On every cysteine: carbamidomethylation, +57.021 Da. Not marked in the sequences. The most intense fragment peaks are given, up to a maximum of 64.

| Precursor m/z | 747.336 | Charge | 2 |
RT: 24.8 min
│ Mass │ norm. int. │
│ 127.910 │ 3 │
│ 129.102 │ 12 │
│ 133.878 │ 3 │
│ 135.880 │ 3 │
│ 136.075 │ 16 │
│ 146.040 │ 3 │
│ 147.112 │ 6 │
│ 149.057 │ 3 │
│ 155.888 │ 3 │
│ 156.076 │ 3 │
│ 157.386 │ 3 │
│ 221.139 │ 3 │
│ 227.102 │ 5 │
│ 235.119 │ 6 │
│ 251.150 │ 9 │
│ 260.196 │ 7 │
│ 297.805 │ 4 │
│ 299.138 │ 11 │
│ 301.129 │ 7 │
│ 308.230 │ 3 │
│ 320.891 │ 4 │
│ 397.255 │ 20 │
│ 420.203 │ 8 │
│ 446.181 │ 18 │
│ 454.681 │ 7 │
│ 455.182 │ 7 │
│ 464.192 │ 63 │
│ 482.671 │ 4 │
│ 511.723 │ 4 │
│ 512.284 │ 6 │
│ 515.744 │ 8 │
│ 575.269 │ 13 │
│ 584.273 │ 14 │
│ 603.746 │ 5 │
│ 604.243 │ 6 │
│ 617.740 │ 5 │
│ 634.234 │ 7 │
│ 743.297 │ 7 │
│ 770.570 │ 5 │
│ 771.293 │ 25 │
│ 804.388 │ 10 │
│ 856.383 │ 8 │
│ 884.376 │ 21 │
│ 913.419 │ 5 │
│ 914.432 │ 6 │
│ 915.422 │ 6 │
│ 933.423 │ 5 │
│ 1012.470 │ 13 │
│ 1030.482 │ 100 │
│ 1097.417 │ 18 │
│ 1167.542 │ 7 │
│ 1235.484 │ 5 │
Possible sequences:
  YYHPEYEDHLK, 99%
PTMs: none
Share of listed intensity explained: 76%
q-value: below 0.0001
Organism: Flavobacterium johnsoniae
Order not fixed by the main ion series: Y6-E7
Fragment ions: 129.102 = y1-H2O, 136.075 = imm(Y), 147.112 = y1, 227.102 = int PE, 235.119 = int HP, 251.150 = int HL, 260.196 = y2, 299.138 = a2, 301.129 = int YH, 397.255 = y3, 446.181 = b3-H2O, 464.192 = b3, 512.284 = y4, 515.744 = y8++, 575.269 = y9-H2O++, 584.273 = y9++, 617.740 = b9++, 634.234 = int PEYED, 771.293 = int PEYEDH, 804.388 = y6, 915.422 = y7-H2O, 933.423 = y7, 1012.470 = y8-H2O, 1030.482 = y8, 1097.417 = b8, 1167.542 = y9

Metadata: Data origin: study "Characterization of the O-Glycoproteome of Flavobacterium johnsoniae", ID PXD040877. The sample under study is from Flavobacterium johnsoniae UW101. Protein digestion was performed with trypsin. Source instrument: Orbitrap Fusion Lumos.